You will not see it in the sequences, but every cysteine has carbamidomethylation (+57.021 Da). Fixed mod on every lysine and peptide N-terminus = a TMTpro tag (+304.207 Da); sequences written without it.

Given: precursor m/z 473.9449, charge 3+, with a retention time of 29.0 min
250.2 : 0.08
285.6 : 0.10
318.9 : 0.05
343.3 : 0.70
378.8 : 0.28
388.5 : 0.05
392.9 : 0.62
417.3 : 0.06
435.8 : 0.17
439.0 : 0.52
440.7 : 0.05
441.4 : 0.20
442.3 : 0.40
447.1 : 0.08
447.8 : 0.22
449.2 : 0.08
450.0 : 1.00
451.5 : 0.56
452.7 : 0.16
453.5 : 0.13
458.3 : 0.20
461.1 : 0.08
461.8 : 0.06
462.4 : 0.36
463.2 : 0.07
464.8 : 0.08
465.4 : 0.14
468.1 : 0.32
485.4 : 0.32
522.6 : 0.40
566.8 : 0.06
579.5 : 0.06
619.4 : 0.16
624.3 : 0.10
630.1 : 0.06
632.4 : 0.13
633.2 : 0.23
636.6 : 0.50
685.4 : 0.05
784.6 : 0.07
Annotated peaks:
y_1 +K 451.5
y_2 +A 522.6
y_3 +N 636.6
y_3++ 318.9
b_1 +H 442.3
b_2++ +G 250.2
b_4 +AD 685.4
b_4++ 343.3
b_5 +V 784.6
b_5++ 392.9
b_6++ +N 450.0
b_7++ +A 485.4
precursor-H2O+++ 468.1
Interpretation: HGADVNAK, firm
Elemental formula: C49[13C]14H104N14[15N]4O18
Monoisotopic mass: 1418.8127 Da
Protein's organism: Mus musculus
Measured neutral mass: 1418.813 Da

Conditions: organism=Mus musculus. Sample conditions: material: retina; mixed conditions: nine mouse strains at 4, 12 and 18 months, both sexes, plus pooled carrier channel. Proteolysis: trypsin. The fragmentation method was CID, and the measurements were made on Orbitrap Eclipse. Fragment masses are of low resolution, good to about 0.5 m/z.